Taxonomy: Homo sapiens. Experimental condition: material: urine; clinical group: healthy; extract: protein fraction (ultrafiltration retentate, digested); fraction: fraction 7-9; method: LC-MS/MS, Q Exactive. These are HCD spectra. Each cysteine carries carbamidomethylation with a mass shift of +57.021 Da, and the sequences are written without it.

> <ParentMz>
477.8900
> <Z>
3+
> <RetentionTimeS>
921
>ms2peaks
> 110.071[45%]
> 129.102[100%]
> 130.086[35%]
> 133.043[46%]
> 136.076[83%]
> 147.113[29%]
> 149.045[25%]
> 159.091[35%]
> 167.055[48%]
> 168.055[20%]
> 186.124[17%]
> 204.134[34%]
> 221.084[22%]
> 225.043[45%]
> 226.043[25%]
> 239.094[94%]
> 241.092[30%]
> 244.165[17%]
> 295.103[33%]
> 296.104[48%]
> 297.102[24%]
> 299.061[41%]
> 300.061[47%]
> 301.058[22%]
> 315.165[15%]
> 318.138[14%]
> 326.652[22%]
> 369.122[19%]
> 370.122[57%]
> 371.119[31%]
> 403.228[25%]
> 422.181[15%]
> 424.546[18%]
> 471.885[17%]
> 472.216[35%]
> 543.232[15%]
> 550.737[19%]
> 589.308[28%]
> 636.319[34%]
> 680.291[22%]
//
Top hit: CPERHYWAQGK
Certainty: 99%
Modifications: only the fixed ones; Formula: C63H90N20O17S; Precursor mass error: -2.2 ppm; Species: Homo sapiens; Neutral mass: 1430.648 Da
Marked peaks: 110.071 = imm. H, 129.102 = y(1)-H2O, 130.086 = y(1)-NH3, 133.043 = a(1), 136.076 = imm. Y, 147.113 = y(1), 159.091 = imm. W, 186.124 = y(2)-H2O, 204.134 = y(2), 315.165 = y(3)-NH3, 369.122 = b(3)-H2O, 403.228 = y(4), 422.181 = b(6)^2, 424.546 = y(10)^3, 471.885 = precursor-H2O^3, 472.216 = precursor-NH3^3, 543.232 = b(4), 550.737 = b(8)^2, 589.308 = y(5), 636.319 = y(10)^2, 680.291 = b(5)